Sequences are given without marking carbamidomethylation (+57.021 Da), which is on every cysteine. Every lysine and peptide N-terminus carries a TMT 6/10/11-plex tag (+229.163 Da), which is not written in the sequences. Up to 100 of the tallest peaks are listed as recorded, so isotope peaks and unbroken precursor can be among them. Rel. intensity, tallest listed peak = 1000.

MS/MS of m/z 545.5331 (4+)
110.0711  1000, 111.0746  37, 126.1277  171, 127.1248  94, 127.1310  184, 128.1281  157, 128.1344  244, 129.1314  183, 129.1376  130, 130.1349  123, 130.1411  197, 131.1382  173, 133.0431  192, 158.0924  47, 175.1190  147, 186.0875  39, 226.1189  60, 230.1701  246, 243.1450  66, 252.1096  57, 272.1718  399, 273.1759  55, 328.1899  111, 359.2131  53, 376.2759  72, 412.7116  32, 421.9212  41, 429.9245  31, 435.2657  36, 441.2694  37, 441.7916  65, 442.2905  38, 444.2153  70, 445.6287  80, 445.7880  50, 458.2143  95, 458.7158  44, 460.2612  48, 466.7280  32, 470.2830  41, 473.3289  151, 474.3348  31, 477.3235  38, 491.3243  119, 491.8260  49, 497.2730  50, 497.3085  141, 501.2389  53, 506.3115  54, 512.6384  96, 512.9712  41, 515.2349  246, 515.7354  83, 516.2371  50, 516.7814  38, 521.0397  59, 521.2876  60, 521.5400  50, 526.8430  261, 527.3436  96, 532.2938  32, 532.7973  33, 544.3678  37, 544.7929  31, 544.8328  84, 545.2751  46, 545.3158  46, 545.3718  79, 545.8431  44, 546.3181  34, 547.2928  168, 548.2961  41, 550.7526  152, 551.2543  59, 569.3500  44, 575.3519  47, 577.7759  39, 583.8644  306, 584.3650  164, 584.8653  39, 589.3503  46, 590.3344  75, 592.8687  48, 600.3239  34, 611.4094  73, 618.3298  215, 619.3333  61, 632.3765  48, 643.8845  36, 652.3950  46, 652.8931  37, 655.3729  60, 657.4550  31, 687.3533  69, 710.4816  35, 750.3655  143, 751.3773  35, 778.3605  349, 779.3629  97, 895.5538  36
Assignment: ETSACHNAVALKS[Phospho]PR (99%)
Chemical formula: C83[13C]8H154N25[15N]2O30PS
Calculated monoisotopic mass: 2178.1022 Da
Mass error: +0.5 ppm
Share of listed intensity explained: 74%
Precursor neutral mass: 2178.103 Da
Order taken from the database: V9-S13
Matched peaks: {"175.1190": "y1+", "272.1718": "y2+", "359.2131": "b1+", "460.2612": "b2+", "547.2928": "b3+", "618.3298": "b4+", "778.3605": "b5+", "458.2143": "b6++", "515.2349": "b7++", "550.7526": "b8++", "158.0924": "y1-NH3+", "441.7916": "y6-H3PO4++", "491.3243": "y7-H3PO4++", "526.8430": "y8-H3PO4++", "583.8644": "y9-H3PO4++", "652.3950": "y10-H3PO4++", "600.3239": "b4-H2O+", "590.3344": "a4+", "750.3655": "a5+", "521.0397": "precursor-H3PO4++++", "186.0875": "internal NA", "252.1096": "internal HN", "110.0711": "imm. H", "133.0431": "imm. C(cam)", "230.1701": "tag ion", "126.1277": "reporter ion", "127.1248": "reporter ion", "127.1310": "reporter ion", "128.1281": "reporter ion", "128.1344": "reporter ion", "129.1314": "reporter ion", "129.1376": "reporter ion", "130.1349": "reporter ion", "130.1411": "reporter ion", "131.1382": "reporter ion", "111.0746": "imm. H isotope", "273.1759": "y2+ isotope", "442.2905": "y6-H3PO4++ isotope", "458.7158": "b6++ isotope", "491.8260": "y7-H3PO4++ isotope", "515.7354": "b7++ isotope", "516.2371": "b7++ 2nd isotope", "521.2876": "precursor-H3PO4++++ isotope", "521.5400": "precursor-H3PO4++++ 2nd isotope", "527.3436": "y8-H3PO4++ isotope", "548.2961": "b3+ isotope", "551.2543": "b8++ isotope", "584.3650": "y9-H3PO4++ isotope", "584.8653": "y9-H3PO4++ 2nd isotope", "619.3333": "b4+ isotope", "652.8931": "y10-H3PO4++ isotope", "779.3629": "b5+ isotope"}

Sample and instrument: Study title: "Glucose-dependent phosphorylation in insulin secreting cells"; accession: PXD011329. The sample analysed here came from Rattus norvegicus. Sample details: strain: INS-1E; material: cell lysate; medium: Krebs-Ringer bicarbonate HEPES buffer; extract: TiO2 phosphopeptide-enriched; multiplexed conditions: high glucose 16.7 mM and low glucose 2.5 mM at 5, 30 and 60 min. The enzyme used for digestion was trypsin. Recorded on LTQ Orbitrap Elite.